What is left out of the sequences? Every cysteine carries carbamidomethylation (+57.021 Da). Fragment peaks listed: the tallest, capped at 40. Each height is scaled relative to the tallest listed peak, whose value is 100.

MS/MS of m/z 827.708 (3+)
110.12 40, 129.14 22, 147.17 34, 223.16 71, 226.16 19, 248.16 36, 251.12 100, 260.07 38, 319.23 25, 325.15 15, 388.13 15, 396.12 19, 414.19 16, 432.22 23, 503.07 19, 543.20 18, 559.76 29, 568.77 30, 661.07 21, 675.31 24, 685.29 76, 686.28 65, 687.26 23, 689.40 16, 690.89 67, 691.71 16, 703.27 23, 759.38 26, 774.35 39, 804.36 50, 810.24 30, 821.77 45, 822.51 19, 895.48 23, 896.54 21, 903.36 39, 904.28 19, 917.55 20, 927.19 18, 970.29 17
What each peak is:
251.12 b2
685.29 b5-18
223.16 a2
804.36 y7
821.77 prec-18^3
110.12 imm(H)
774.35 b6
903.36 b7
248.16 y2
147.17 y1
559.76 y10^2
319.23 y3
675.31 y6 or a5
432.22 y4
703.27 b5
129.14 y1-18
661.07 y12^2
917.55 y8
904.28 b7+i
503.07 y9^2
396.12 b3-18
543.20 b4
970.29 y17^2
414.19 b3
388.13 b6^2
Peptide call: HLYECAEEESDNSLEKDIATK (99%)
Matched intensity: 66%
Backbone bonds with an ion: 15 of 20
Protein match: GATOR2 complex protein MIOS (Mios, Q8VE19)
Taxon: Mus musculus
Order not fixed by the main ion series: H1-L2, S10-D11, E15-D17

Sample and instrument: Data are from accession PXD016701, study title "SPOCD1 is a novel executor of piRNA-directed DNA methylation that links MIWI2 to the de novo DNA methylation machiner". Origin (species): Mus musculus. Conditions of this sample: material: foetal testis; time: embryonic day 16.5; genotype: wild type; treatment: benzonase; extract: anti-HA immunoprecipitation. enzyme=trypsin. Tandem mass spectra were obtained on Orbitrap Fusion Lumos by means of HCD fragmentation. MS2 resolution: low (0.5 m/z tolerance).